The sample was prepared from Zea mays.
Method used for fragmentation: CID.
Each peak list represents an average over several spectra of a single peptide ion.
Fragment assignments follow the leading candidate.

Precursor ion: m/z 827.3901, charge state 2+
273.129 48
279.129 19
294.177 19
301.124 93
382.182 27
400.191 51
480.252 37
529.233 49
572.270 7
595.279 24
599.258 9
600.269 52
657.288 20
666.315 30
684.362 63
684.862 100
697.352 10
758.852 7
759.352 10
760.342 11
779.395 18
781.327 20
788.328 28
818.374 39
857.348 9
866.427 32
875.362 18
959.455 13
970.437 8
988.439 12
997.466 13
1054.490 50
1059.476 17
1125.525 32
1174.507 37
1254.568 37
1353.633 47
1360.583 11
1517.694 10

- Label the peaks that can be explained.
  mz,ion
273.13,a(2)
294.18,y(2)
301.12,b(2)
382.18,b(3)-H2O
400.19,b(3)
480.25,y(3)
529.23,b(4)
572.27,a(5)
595.28,y(4)
600.27,b(5)
657.29,b(6)
666.32,y(5)
758.85,y(13)^2
759.35,y(13)^2 iso1
760.34,a(7)
779.40,y(6)
788.33,b(7)
818.37,p-H2O^2
857.35,b(8)-H2O
866.43,y(7)
875.36,b(8)
970.44,b(9)-H2O
988.44,b(9)
997.47,y(8)
1054.49,y(9)
1059.48,b(10)
1125.53,y(10)
1174.51,b(11)
1254.57,y(11)
1353.63,y(12)
1360.58,b(12)

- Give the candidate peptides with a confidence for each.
  #1 HYVEAGMSLADWFK, probability 99%

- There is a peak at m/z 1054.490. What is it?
  The annotation at m/z 1054.490 is y(9), which stands for the last 9 residues (GMSLADWFK), charge 1+.